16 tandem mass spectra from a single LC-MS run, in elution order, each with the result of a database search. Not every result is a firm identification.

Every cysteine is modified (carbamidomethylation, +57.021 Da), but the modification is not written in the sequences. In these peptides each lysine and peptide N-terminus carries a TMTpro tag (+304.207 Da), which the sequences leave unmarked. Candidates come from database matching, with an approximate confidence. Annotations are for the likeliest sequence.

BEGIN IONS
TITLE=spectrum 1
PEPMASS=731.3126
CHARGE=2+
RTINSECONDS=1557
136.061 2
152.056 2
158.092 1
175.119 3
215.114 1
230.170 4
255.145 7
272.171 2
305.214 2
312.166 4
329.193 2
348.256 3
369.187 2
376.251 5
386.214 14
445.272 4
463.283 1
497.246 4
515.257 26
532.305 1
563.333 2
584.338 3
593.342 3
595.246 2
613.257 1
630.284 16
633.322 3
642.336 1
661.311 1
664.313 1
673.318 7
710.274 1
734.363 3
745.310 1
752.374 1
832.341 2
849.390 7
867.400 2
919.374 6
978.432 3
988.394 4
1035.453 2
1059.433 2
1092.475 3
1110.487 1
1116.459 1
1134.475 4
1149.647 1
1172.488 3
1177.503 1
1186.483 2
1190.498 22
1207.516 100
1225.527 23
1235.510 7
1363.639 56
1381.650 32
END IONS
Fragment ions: 175.119 is y1 | 272.171 is y2 | 329.193 is y3 | 386.214 is y4 | 515.257 is y5 | 745.310 is y7 | 919.374 is y9 | 376.251 is b1 | 630.284 is b3 | 832.341 is b5 | 158.092 is y1-NH3 | 255.145 is y2-NH3 | 312.166 is y3-NH3 | 369.187 is y4-NH3 | 497.246 is y5-H2O | 613.257 is y6-NH3 | 988.394 is y10-H3PO4 | 445.272 is b2-H3PO4 | 532.305 is b3-H3PO4 | 734.363 is b5-H3PO4 | 849.390 is b6-H3PO4 | 978.432 is b7-H3PO4 | 1035.453 is b8-H3PO4 | 1092.475 is b9-H3PO4 | 348.256 is a1 | 305.214 is cleaved tag
Best match: AS(ph)SSDDEGGPR
Match probability: 0.85
Close rivals: ASS(ph)SDDEGGPR, 0.10
These differ only in where the modification sits.

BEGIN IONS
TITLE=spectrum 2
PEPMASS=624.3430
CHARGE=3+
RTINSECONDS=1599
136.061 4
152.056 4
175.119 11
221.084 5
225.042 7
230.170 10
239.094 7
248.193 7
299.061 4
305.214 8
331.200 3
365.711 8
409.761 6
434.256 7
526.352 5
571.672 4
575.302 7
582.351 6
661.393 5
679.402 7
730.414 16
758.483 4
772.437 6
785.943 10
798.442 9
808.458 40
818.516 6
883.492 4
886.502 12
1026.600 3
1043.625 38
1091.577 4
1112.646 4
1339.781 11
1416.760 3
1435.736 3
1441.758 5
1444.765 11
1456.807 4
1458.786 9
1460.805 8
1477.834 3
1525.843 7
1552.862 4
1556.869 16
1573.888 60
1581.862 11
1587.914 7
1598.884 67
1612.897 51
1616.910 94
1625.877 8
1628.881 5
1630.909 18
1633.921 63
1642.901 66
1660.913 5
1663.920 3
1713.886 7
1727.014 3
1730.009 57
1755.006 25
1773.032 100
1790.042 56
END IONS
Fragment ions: 175.119 is y1 | 818.516 is y4 | 409.761 is y4++ | 1043.625 is y6 | 434.256 is b1 | 661.393 is b3 | 331.200 is b3++ | 1026.600 is y6-NH3 | 1112.646 is y7-H3PO4 | 1339.781 is y9-H3PO4 | 730.414 is b4-H3PO4 | 365.711 is b4-H3PO4++ | 305.214 is cleaved tag
Best match: EARS(ph)PQPNKR
Match probability: 0.90

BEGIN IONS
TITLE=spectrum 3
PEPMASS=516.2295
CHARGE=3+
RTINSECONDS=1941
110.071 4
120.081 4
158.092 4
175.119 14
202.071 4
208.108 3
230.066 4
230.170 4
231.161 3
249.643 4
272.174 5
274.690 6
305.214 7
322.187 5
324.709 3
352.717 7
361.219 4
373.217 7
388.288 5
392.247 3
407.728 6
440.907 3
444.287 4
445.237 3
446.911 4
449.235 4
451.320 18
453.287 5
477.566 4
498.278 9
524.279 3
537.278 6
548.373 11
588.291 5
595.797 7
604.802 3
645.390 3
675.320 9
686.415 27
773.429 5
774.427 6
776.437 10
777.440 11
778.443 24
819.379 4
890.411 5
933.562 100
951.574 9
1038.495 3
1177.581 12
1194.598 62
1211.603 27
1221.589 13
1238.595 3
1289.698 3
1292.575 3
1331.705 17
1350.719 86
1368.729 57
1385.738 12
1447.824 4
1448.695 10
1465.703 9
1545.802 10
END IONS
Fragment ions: 175.119 is y1 | 322.187 is y2 | 537.278 is y4 | 231.161 is b1++ | 158.092 is y1-NH3 | 373.217 is b4-H3PO4++ | 120.081 is F immonium | 305.214 is cleaved tag
Best match: RSQS(ph)S(ph)SQFR
Match probability: 0.55
Close rivals: RS(ph)QSS(ph)SQFR, 0.35; another sequence or form, 0.10
These differ only in where the modification sits.

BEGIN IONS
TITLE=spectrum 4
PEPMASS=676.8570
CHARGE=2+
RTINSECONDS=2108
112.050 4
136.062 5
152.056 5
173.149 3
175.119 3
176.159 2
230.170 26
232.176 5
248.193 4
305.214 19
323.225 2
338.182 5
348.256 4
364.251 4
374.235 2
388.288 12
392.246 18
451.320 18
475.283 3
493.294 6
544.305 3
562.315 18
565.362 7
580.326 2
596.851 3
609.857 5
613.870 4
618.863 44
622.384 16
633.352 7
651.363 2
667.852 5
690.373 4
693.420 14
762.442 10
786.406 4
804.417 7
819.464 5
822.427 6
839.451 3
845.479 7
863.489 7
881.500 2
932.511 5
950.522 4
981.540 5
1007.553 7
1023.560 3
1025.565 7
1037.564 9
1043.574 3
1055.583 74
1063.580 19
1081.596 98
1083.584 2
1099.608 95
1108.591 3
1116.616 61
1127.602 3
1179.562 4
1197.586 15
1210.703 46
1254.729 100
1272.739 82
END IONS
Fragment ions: 451.320 is y1 | 565.362 is y2 | 622.384 is y3 | 693.420 is y4 | 392.246 is b1 | 493.294 is b2 | 762.442 is y5-H3PO4 | 863.489 is y6-H3PO4 | 475.283 is b2-H2O | 562.315 is b3-H3PO4 | 633.352 is b4-H3PO4 | 690.373 is b5-H3PO4 | 804.417 is b6-H3PO4 | 364.251 is a1 | 667.852 is prec-H2O++ | 305.214 is cleaved tag
Best match: STS(ph)AGNK
Match probability: 0.90

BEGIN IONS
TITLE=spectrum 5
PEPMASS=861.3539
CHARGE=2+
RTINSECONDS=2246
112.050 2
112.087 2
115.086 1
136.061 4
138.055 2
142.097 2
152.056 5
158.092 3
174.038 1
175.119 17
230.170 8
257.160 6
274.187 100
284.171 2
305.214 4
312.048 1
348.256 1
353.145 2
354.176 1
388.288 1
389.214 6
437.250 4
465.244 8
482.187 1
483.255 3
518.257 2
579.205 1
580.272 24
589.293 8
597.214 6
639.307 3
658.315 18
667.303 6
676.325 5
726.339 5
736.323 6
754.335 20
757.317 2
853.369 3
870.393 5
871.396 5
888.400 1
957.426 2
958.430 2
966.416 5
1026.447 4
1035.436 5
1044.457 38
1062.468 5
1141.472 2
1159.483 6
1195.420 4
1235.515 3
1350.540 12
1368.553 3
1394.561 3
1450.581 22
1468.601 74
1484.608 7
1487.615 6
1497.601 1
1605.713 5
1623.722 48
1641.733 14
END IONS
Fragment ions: 175.119 is y1 | 274.187 is y2 | 389.214 is y3 | 518.257 is y4 | 589.293 is y5 | 465.244 is b1 | 580.272 is b2 | 667.303 is b3 | 754.335 is b4 | 966.416 is b6 | 158.092 is y1-NH3 | 257.160 is y2-NH3 | 658.315 is y6-H3PO4 | 870.393 is y8-H3PO4 | 957.426 is y9-H3PO4 | 1044.457 is y10-H3PO4 | 1159.483 is y11-H3PO4 | 736.323 is b4-H2O | 1035.436 is b7-H3PO4 | 1235.515 is b9-H3PO4 | 1350.540 is b10-H3PO4 | 437.250 is a1 | 639.307 is a3 | 726.339 is a4 | 112.087 is R-NH3 immonium | 305.214 is cleaved tag | 871.396 is y8-H3PO4 iso1 | 958.430 is y9-H3PO4 iso1
Best match: CDSSPDS(ph)AEDVR
Match probability: 0.98

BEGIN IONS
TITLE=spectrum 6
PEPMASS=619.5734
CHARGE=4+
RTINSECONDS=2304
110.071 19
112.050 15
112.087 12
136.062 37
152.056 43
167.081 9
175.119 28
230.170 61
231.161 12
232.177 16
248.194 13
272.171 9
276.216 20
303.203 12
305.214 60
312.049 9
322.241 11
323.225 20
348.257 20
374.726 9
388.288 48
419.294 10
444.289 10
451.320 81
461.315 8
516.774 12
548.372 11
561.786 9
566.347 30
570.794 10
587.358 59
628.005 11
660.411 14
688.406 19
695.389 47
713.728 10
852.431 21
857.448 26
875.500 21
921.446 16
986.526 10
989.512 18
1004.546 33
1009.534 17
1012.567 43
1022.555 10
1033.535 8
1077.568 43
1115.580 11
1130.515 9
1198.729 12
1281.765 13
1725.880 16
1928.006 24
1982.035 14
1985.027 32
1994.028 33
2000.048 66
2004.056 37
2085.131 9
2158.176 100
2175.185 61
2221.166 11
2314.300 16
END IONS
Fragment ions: 451.320 is y1 | 566.347 is y2 | 695.389 is y3 | 1198.729 is y5 | 461.315 is b1 | 231.161 is b1++ | 1130.515 is b7 | 1281.765 is y6-CH4SO | 587.358 is b3-H3PO4 | 688.406 is b4-H3PO4 | 516.774 is b7-H3PO4++ | 112.087 is R-NH3 immonium | 305.214 is cleaved tag
Best match: RGS(ph)TSQEM(ox)AKEDK
Match probability: 0.40
Close rivals: RGSTS(ph)QEM(ox)AKEDK, 0.40; RGST(ph)SQEM(ox)AKEDK, 0.15
These differ only in where the modification sits.

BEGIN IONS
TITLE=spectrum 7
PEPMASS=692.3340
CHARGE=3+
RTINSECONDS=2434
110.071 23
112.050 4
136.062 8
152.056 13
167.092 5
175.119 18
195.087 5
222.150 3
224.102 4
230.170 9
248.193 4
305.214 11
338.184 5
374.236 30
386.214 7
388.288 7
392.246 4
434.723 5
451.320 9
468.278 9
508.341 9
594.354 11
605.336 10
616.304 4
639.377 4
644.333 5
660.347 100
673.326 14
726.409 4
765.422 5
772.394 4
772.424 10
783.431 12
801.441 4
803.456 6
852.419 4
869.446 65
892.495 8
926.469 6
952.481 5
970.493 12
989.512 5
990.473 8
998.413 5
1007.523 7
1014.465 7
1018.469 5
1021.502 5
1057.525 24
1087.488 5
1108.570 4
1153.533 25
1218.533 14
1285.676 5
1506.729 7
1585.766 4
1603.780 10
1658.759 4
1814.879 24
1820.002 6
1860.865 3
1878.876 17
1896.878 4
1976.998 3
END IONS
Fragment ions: 175.119 is y1 | 616.304 is y5 | 673.326 is y6 | 772.394 is y7 | 869.446 is y8 | 970.493 is y9 | 1057.525 is y10 | 1506.729 is y15 | 1603.780 is y16 | 1018.469 is b7 | 852.419 is y8-NH3 | 952.481 is y9-H2O | 1585.766 is y16-H2O | 639.377 is b4-H3PO4 | 726.409 is b5-H3PO4 | 783.431 is b6-H3PO4 | 1007.523 is b8-H3PO4 | 1087.488 is b8-H2O | 1108.570 is b9-H3PO4 | 990.473 is a7 | 110.071 is H immonium | 305.214 is cleaved tag
Best match: S(ph)PPASGHSTPVGPTQDR
Match probability: 0.90
Close rivals: SPPAS(ph)GHSTPVGPTQDR, 0.10
These differ only in where the modification sits.

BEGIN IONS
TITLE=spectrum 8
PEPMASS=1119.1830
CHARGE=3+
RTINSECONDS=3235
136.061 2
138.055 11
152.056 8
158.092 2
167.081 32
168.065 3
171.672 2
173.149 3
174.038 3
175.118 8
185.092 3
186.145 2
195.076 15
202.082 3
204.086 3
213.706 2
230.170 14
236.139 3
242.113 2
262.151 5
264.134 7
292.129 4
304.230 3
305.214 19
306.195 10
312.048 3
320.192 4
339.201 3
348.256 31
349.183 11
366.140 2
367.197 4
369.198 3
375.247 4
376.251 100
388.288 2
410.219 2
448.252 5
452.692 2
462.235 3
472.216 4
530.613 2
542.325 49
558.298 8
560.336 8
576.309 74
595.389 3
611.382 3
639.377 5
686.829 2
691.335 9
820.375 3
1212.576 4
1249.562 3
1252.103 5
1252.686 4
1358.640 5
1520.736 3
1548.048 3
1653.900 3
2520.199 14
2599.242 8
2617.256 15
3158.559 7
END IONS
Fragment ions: 175.118 is y1 | 262.151 is y2 | 349.183 is y3 | 448.252 is y4 | 576.309 is y6 | 691.335 is y7 | 820.375 is y8 | 1252.686 is y9 | 376.251 is b1 | 158.092 is y1-NH3 | 558.298 is y6-H2O | 1212.576 is y21-H3PO4++ | 542.325 is b3-H3PO4 | 639.377 is b4-H3PO4 | 348.256 is a1 | 202.082 is int. SN | 367.197 is int. PPTA | 305.214 is cleaved tag
Best match: APS(ph)PPPTASNSSNSQS(ph)EKEDGAVSSR
Match probability: 0.20
Close rivals: APS(ph)PPPTASNSSNS(ph)QSEKEDGAVSSR, 0.15; APS(ph)PPPTASNSS(ph)NSQSEKEDGAVSSR, 0.15; APS(ph)PPPTASNS(ph)SNSQSEKEDGAVSSR, 0.15; another sequence or form, 0.35
These differ only in where the modification sits.

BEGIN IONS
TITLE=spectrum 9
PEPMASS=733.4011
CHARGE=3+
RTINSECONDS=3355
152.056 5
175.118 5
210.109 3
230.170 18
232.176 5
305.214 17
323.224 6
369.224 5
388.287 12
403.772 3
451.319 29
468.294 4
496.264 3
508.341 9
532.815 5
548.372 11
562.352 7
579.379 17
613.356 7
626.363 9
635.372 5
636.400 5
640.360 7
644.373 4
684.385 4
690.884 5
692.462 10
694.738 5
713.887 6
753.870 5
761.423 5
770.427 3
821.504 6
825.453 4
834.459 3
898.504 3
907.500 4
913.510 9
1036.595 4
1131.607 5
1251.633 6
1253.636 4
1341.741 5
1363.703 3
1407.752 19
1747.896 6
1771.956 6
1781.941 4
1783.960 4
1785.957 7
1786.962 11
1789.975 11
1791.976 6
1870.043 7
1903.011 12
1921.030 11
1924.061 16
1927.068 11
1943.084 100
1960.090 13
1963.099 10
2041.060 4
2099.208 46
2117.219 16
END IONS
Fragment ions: 451.319 is y1 | 579.379 is y2 | 692.462 is y3 | 821.504 is y4 | 1036.595 is y6 | 753.870 is b7++ | 562.352 is y2-NH3 | 1363.703 is y9-H3PO4 | 403.772 is b2-H3PO4++ | 468.294 is b3-H3PO4++ | 532.815 is b4-H3PO4++ | 640.360 is b6-H3PO4++ | 761.423 is b8-H3PO4++ | 825.453 is b9-H3PO4++ | 305.214 is cleaved tag
Best match: KS(ph)EESQEIQK
Match probability: 0.99

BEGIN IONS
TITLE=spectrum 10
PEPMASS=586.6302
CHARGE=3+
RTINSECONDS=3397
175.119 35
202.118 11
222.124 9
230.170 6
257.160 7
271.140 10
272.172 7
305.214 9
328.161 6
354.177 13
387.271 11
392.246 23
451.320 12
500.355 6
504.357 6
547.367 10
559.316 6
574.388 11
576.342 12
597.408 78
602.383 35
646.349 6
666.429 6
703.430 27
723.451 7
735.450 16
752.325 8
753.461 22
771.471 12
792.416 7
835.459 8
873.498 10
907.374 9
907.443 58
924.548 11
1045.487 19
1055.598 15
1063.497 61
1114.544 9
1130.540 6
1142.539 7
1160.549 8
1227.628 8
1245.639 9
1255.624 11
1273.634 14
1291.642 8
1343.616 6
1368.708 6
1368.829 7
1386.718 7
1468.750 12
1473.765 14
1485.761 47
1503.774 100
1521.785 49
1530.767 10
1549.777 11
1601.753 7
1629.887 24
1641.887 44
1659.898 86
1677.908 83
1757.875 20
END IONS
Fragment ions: 175.119 is y1 | 387.271 is y3 | 500.355 is y4 | 597.408 is y5 | 576.342 is b2 | 792.416 is b4 | 907.443 is b5 | 257.160 is y2-NH3 | 666.429 is y6-H3PO4 | 753.461 is y7-H3PO4 | 559.316 is b2-NH3 | 646.349 is b3-NH3 | 1063.497 is b7-H3PO4 | 1160.549 is b8-H3PO4 | 1273.634 is b9-H3PO4 | 1386.718 is b10-H3PO4 | 1757.875 is prec | 305.214 is cleaved tag
Best match: RDSEDSS(ph)PLLVR
Match probability: 0.85
Close rivals: RDSEDS(ph)SPLLVR, 0.10
These differ only in where the modification sits.

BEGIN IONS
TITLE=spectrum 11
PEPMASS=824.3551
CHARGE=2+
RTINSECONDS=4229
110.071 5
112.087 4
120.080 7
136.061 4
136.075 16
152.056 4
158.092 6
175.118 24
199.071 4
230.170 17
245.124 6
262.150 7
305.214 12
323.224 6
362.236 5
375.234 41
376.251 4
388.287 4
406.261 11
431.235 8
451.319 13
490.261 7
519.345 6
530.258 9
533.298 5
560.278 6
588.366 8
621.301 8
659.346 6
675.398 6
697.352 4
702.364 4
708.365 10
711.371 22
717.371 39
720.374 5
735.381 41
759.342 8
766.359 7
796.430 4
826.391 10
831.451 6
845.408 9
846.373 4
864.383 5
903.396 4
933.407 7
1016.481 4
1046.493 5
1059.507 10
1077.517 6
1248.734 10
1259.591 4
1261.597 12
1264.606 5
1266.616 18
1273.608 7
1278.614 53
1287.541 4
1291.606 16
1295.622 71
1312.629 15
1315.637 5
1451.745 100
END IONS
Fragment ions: 175.118 is y1 | 262.150 is y2 | 375.234 is y3 | 490.261 is y4 | 621.301 is y5 | 406.261 is b1 | 519.345 is b2 | 158.092 is y1-NH3 | 245.124 is y2-NH3 | 864.383 is y8-H3PO4 | 588.366 is b3-H3PO4 | 675.398 is b4-H3PO4 | 112.087 is R-NH3 immonium | 305.214 is cleaved tag
Best match: TLS(ph)SSS(ph)MDLSR
Match probability: 0.55
Close rivals: TLS(ph)SS(ph)SMDLSR, 0.40
These differ only in where the modification sits.

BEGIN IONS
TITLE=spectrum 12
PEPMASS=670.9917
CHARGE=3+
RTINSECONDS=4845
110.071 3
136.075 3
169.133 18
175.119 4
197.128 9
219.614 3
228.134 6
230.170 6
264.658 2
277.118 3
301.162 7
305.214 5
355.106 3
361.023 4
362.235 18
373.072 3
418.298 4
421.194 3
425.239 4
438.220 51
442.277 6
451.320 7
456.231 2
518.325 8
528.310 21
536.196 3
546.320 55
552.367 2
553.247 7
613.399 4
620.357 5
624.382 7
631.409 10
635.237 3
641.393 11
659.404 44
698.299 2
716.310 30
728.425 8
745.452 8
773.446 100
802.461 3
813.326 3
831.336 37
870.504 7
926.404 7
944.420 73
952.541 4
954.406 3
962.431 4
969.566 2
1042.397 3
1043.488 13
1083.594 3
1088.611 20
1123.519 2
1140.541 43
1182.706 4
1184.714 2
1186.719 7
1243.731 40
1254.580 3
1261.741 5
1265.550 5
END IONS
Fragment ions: 175.119 is y1 | 536.196 is y4 | 1042.397 is y8 | 362.235 is b1 | 546.320 is b3 | 659.404 is b4 | 773.446 is b5 | 870.504 is b6 | 969.566 is b7 | 301.162 is y3-H3PO4 | 438.220 is y4-H3PO4 | 219.614 is y4-H3PO4++ | 553.247 is y5-H3PO4 | 716.310 is y6-H3PO4 | 831.336 is y7-H3PO4 | 944.420 is y8-H3PO4 | 1043.488 is y9-H3PO4 | 1140.541 is y10-H3PO4 | 1254.580 is y11-H3PO4 | 528.310 is b3-H2O | 641.393 is b4-H2O | 952.541 is b7-NH3 | 518.325 is a3 | 631.409 is a4 | 745.452 is a5 | 169.133 is int. PV-CO | 197.128 is int. PV | 228.134 is int. LN | 425.239 is int. PVLD | 110.071 is H immonium | 136.075 is Y immonium | 305.214 is cleaved tag
Best match: GPSLNPVLDYDHGS(ph)R
Match probability: 0.99

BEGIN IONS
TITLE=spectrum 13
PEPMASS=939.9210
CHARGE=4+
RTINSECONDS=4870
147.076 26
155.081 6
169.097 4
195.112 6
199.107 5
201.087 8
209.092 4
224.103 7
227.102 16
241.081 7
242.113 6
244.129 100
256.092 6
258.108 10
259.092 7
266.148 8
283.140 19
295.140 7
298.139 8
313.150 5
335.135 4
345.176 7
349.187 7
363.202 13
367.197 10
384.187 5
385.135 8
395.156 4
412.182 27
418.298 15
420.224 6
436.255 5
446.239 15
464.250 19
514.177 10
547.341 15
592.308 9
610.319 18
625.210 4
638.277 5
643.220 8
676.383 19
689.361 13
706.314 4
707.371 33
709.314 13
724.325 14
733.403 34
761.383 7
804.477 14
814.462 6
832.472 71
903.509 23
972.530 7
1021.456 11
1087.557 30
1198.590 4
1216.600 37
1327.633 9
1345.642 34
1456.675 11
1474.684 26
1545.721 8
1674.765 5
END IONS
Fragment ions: 147.076 is y1 | 244.129 is y2 | 345.176 is y3 | 610.319 is y6 | 707.371 is y7 | 418.298 is b1 | 547.341 is b2 | 676.383 is b3 | 733.403 is b4 | 832.472 is b5 | 903.509 is b6 | 227.102 is y2-NH3 | 592.308 is y6-H2O | 689.361 is y7-H2O | 761.383 is y8-NH3 | 814.462 is b5-H2O | 972.530 is b7-H3PO4 | 1087.557 is b8-H3PO4 | 1216.600 is b9-H3PO4 | 1345.642 is b10-H3PO4 | 1474.684 is b11-H3PO4 | 1545.721 is b12-H3PO4 | 1674.765 is b13-H3PO4 | 804.477 is a5 | 155.081 is int. PG | 169.097 is int. AP | 195.112 is int. PP | 199.107 is int. TP | 201.087 is int. EA | 224.103 is int. PGS-H2O | 241.081 is int. EE-H2O | 242.113 is int. PGS | 258.108 is int. QE | 259.092 is int. EE | 266.148 is int. APP | 283.140 is int. PGQ | 298.139 is int. AEP | 313.150 is int. PGSA | 363.202 is int. APPP | 367.197 is int. PPAT | 412.182 is int. PGQE | 464.250 is int. PPPAT | 638.277 is int. PGQEPE
Best match: LEEGVAS(ph)DEEEAEGAEPGSAPGQEPEAPPPATPQ
Match probability: 0.99

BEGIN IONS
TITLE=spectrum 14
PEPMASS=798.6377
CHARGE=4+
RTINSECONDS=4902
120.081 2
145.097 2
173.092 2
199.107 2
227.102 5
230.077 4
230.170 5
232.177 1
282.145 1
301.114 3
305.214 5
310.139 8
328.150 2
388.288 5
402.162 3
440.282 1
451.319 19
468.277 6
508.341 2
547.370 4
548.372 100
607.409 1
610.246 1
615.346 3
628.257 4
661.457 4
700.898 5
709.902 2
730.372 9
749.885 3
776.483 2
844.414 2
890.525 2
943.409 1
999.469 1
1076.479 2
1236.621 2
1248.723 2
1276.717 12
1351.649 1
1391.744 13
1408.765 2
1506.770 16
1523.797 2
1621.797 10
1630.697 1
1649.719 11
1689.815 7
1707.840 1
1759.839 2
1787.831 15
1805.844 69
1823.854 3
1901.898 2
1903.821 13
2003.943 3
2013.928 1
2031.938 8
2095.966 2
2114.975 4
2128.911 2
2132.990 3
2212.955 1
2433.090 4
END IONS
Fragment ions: 451.319 is y1 | 548.372 is y2 | 661.457 is y3 | 776.483 is y4 | 890.525 is y5 | 468.277 is b1 | 615.346 is b2 | 730.372 is b3 | 844.414 is b4 | 1276.717 is b5 | 1391.744 is b6 | 1506.770 is b7 | 1621.797 is b8 | 1903.821 is b10 | 1805.844 is b10-H3PO4 | 943.409 is b10-H2O++ | 2031.938 is b12-H3PO4 | 2132.990 is b13-H3PO4 | 2212.955 is b13-H2O | 2433.090 is b16-H3PO4 | 440.282 is a1 | 1248.723 is a5 | 145.097 is int. TA-CO | 173.092 is int. TA | 199.107 is int. PE-CO | 227.102 is int. PE | 230.077 is int. DN | 301.114 is int. AND | 310.139 is int. PET-H2O | 328.150 is int. PET | 402.162 is int. TAND | 628.257 is int. PETAND | 120.081 is F immonium | 305.214 is cleaved tag
Best match: YFDNKDDDS(ph)DPETANDLPK
Match probability: 0.90
Close rivals: YFDNKDDDSDPET(ph)ANDLPK, 0.05
These differ only in where the modification sits.

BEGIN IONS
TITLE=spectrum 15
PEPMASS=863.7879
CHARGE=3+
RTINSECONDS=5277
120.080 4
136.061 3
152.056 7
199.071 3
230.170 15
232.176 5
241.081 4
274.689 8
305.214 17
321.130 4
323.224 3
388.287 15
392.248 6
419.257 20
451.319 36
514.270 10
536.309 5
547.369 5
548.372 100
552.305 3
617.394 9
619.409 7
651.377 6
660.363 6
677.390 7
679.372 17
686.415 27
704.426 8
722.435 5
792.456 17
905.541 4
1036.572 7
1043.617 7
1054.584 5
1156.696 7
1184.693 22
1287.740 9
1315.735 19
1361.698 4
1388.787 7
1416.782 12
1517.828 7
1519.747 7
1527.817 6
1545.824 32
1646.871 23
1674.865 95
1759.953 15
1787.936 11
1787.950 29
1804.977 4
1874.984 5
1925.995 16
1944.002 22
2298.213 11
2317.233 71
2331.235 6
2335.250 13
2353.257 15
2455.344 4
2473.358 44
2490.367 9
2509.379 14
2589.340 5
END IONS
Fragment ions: 451.319 is y1 | 548.372 is y2 | 274.689 is y2++ | 392.248 is b1 | 677.390 is b3 | 536.309 is b7++ | 1184.693 is b8 | 1315.735 is b9 | 1416.782 is b10 | 1545.824 is b11 | 1674.865 is b12 | 1787.950 is b13 | 1874.984 is b14 | 617.394 is y3-H3PO4 | 704.426 is y4-H3PO4 | 660.363 is b3-NH3 | 1054.584 is b7-NH3 | 1527.817 is b11-H2O | 1944.002 is b15-H3PO4 | 1156.696 is a8 | 1287.740 is a9 | 1388.787 is a10 | 1517.828 is a11 | 1646.871 is a12 | 1759.953 is a13 | 2589.340 is prec | 305.214 is cleaved tag
Best match: SERPPTVLMTEELSS(ph)PK
Match probability: 0.98

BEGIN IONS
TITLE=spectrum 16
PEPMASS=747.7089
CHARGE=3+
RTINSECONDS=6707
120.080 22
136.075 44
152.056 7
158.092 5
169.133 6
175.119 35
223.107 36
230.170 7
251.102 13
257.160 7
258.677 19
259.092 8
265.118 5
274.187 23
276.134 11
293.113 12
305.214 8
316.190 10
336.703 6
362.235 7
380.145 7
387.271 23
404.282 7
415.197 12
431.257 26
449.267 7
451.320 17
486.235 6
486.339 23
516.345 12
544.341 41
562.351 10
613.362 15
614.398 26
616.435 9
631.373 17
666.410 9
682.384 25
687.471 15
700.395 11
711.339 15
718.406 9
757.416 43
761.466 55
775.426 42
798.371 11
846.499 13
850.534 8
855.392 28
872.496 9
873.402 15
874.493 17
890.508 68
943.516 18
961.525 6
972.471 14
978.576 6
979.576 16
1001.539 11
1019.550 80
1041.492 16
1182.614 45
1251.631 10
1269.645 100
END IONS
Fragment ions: 175.119 is y1 | 274.187 is y2 | 387.271 is y3 | 486.339 is y4 | 614.398 is y5 | 761.466 is y6 | 890.508 is y7 | 1019.550 is y8 | 1182.614 is y9 | 1269.645 is y10 | 362.235 is b1 | 873.402 is b6 | 972.471 is b7 | 158.092 is y1-NH3 | 257.160 is y2-NH3 | 872.496 is y7-H2O | 1001.539 is y8-H2O | 1251.631 is y10-H2O | 431.257 is b2-H3PO4 | 544.341 is b3-H3PO4 | 631.373 is b4-H3PO4 | 711.339 is b4-H2O | 718.406 is b5-H3PO4 | 798.371 is b5-H2O | 775.426 is b6-H3PO4 | 855.392 is b6-H2O | 874.493 is b7-H3PO4 | 961.525 is b8-H3PO4 | 1041.492 is b8-H2O | 223.107 is int. SY-CO | 251.102 is int. SY | 259.092 is int. EE | 265.118 is int. YE-CO | 276.134 is int. FQ | 293.113 is int. YE | 380.145 is int. SYE | 120.080 is F immonium | 136.075 is Y immonium | 305.214 is cleaved tag
Best match: GS(ph)ISSGVSYEEFQVLVR
Match probability: 0.65
Close rivals: GSIS(ph)SGVSYEEFQVLVR, 0.30
These differ only in where the modification sits.

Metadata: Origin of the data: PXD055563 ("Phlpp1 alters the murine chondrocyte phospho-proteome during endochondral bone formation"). The sample material stems from Mus musculus. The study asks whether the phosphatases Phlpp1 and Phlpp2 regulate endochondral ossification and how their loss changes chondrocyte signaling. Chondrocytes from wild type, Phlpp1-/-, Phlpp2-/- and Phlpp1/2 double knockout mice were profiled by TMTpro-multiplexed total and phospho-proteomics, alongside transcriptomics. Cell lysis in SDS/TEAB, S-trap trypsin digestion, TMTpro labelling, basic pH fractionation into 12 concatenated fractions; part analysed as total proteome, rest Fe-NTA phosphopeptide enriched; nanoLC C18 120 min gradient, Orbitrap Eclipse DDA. Conditions of this sample: material: chondrocytes; extract: phosphopeptide enriched (Fe-NTA); fraction: 08. The peptides result from digestion with trypsin.